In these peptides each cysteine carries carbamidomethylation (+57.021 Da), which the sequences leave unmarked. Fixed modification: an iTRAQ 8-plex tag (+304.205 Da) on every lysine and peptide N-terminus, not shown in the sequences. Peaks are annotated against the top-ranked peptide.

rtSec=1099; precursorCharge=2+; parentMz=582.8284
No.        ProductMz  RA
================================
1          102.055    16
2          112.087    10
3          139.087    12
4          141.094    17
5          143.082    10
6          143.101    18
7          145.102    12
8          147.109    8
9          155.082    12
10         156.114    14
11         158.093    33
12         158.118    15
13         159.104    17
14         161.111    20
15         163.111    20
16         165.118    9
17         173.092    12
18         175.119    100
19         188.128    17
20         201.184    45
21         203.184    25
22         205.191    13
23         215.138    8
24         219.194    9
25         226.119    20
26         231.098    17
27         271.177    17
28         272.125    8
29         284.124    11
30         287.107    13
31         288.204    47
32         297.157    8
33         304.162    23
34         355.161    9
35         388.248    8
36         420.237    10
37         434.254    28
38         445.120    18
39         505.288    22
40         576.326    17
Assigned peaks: 175.119 y1 | 288.204 y2 | 434.254 b1 | 505.288 b2 | 576.326 b3 | 158.093 y1-NH3 | 271.177 y2-NH3 | 102.055 immonium E | 112.087 immonium R-NH3
What it could be:
1. EAAATEIR (confidence 98%)
Modifications: only the fixed ones
Molecular formula: C42[13C]7H85N14[15N]O17
Precursor error: -2.6 ppm
Intensity explained: 39%
Bond coverage: 5 of 7
From protein: C-terminal-binding protein 2 (Ctbp2, Q9EQH5)
Position in protein: 335-342
Neutral mass: 1163.642 Da
Stretches of unproven order: A4-E6

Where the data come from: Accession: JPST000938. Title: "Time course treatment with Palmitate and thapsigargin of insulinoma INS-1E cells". The specimen is from Rattus rattus. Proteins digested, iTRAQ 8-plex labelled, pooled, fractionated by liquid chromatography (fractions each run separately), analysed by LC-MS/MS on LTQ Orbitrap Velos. Conditions of this sample: material: INS-1E insulinoma cells; strain: INS-1E. The digesting enzyme was trypsin. How were the spectra acquired? On LTQ Orbitrap Velos, using HCD.